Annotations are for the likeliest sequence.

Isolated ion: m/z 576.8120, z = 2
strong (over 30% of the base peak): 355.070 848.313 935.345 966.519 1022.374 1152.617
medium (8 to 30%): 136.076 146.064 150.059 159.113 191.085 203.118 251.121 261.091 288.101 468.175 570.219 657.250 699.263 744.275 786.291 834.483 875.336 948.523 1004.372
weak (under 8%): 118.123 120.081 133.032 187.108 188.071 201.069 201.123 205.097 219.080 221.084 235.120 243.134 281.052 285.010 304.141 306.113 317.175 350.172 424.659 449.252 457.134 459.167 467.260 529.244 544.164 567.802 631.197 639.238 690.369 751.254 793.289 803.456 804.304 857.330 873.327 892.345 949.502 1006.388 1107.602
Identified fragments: 205.10 -> y1 +W; 690.37 -> y5; 803.46 -> y6 +I; 966.52 -> y7 +Y; 187.11 -> b2 +SV; 350.17 -> b3 +Y; 834.48 -> b7; 948.52 -> b8 +N; 159.11 -> a2; 567.80 -> p-H2O^2; 1152.62 -> p; 136.08 -> Y immonium
ID: SVYIRSKNW, 0.99
Molecular formula: C53H81N15O14 | Error: +0.6 ppm | Share of listed intensity explained: 33% | Bonds covered: 5 of 8 | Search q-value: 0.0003 | From protein: WD repeat-containing protein 19 (WDR19, Q8NEZ3) | Protein positions: 874-882

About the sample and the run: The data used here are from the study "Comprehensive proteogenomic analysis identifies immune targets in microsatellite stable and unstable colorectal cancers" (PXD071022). This sample is of Homo sapiens origin. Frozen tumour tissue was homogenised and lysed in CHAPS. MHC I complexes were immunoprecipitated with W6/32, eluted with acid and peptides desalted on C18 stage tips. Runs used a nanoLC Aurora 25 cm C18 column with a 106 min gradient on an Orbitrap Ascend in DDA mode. Experimental condition: material: primary tumor tissue (large intestine); clinical group: colorectal adenocarcinoma; extract: HLA class I peptides (W6/32 immunoprecipitation). These are peptides measured without any protease digest. MS/MS acquired on Orbitrap Ascend.